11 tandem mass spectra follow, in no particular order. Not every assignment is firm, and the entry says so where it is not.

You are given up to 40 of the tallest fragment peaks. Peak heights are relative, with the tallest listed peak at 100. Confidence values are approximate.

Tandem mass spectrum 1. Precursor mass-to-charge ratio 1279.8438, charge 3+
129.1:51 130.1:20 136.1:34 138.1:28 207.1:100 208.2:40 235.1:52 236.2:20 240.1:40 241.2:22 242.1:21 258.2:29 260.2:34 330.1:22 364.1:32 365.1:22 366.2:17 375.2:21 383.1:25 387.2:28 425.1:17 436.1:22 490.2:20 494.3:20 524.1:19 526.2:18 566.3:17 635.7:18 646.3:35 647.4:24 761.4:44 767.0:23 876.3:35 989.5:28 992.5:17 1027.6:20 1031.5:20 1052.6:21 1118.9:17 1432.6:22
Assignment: unidentified

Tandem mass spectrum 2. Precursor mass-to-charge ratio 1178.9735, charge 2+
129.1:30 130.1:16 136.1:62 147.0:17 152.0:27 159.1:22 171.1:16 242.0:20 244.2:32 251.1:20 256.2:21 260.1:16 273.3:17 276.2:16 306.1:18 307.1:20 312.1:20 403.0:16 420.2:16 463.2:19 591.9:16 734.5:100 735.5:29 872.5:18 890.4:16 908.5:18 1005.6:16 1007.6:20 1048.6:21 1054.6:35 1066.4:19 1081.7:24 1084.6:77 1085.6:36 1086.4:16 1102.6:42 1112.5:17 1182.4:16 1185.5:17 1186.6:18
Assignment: none found

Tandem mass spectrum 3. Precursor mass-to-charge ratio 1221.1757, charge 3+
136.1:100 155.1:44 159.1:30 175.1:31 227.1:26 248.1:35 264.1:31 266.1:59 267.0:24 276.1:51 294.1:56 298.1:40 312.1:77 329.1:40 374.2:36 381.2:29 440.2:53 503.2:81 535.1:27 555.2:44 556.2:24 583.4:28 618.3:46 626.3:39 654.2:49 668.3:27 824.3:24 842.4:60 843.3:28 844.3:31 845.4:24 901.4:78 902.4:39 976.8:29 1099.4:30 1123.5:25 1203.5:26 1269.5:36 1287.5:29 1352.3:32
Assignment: none found

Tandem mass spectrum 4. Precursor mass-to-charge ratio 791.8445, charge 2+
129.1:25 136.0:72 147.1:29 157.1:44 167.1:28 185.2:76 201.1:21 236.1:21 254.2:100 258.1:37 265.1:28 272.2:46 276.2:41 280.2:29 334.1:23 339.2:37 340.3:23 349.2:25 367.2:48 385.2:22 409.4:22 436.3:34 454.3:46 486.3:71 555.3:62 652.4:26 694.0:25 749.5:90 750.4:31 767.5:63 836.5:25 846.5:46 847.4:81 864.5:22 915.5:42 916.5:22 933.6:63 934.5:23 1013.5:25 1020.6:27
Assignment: SPSLS[+79.9663]PSPPS[+79.9663]PIEK
ID confidence: 60%
Runners-up: S[+79.9663]PSLSPSPPS[+79.9663]PIEK 20%; SPS[+79.9663]LSPSPPS[+79.9663]PIEK 5%
Interpreted peaks (top candidate): 129.1 is y1-H2O; 147.1 is y1; 157.1 is a2; 167.1 is b2-H2O; 185.2 is b2; 254.2 is b3-H2O; 272.2 is b3; 276.2 is y2; 367.2 is b4-H2O; 385.2 is b4; 454.3 is b5-H3PO4; 486.3 is y4; 555.3 is y5-H3PO4; 652.4 is y6-H3PO4; 749.5 is y7-H3PO4; 836.5 is y8-H3PO4; 847.4 is y7; 933.6 is y9-H3PO4; 934.5 is y8; 1013.5 is y9-H2O

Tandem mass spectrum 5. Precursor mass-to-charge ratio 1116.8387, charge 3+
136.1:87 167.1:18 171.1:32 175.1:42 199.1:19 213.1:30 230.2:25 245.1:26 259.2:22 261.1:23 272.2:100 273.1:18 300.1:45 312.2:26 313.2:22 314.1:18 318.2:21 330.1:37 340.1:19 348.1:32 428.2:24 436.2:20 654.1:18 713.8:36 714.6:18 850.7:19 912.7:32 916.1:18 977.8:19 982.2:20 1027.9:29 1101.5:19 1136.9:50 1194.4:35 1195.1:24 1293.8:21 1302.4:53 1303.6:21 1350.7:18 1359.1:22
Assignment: no peptide assigned

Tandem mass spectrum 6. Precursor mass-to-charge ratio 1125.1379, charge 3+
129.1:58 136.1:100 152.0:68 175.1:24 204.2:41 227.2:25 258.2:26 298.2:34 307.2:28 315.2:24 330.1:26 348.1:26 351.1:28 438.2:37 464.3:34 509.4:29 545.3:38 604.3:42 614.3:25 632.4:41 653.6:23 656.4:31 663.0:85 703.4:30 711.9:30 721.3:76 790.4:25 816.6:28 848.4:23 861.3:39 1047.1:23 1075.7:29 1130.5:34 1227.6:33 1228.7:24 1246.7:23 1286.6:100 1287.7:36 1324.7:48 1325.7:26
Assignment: not identified

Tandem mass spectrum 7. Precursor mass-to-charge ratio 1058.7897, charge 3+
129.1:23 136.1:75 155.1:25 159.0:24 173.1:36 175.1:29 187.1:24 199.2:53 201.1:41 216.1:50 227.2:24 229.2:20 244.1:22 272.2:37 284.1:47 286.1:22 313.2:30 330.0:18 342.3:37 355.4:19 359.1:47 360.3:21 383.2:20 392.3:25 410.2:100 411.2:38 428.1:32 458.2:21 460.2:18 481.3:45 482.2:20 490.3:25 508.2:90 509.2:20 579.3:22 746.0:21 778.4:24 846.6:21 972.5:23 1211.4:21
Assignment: unassigned

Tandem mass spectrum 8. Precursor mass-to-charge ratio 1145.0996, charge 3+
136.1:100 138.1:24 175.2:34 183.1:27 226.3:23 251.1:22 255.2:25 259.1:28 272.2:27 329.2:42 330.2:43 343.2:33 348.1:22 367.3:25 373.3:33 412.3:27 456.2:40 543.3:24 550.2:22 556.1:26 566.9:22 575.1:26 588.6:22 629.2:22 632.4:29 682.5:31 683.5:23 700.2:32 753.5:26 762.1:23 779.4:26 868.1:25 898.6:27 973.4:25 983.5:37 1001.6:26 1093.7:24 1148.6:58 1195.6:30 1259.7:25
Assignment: unknown

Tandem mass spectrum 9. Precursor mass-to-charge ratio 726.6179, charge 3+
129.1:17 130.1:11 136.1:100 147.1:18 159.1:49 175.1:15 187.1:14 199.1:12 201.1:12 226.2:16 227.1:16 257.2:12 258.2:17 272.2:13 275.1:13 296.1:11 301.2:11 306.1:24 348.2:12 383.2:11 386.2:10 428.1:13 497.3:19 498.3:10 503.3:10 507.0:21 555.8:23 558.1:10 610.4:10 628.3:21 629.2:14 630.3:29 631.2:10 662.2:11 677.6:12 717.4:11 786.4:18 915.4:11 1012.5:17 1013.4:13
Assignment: no confident match

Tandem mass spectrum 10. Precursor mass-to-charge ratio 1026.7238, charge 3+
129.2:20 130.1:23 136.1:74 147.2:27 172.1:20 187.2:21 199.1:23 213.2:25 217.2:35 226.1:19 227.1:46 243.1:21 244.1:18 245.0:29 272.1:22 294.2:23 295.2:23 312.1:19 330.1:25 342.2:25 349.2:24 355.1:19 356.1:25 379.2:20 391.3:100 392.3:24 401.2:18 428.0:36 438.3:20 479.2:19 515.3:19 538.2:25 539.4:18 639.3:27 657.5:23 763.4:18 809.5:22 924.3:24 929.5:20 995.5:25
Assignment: no confident match

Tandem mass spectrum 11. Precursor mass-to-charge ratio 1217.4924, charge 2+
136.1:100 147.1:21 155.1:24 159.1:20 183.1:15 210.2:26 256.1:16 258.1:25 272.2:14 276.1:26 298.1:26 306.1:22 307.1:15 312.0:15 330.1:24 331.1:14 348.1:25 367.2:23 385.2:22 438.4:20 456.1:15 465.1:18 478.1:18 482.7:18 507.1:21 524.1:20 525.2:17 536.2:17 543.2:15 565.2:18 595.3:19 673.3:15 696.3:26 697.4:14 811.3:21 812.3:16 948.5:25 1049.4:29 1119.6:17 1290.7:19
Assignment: no confident match

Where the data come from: The sample was sourced from Mus musculus. The mass spectrometer used for acquisition was Orbitrap Fusion Lumos. MS2 resolution: low (0.5 m/z tolerance).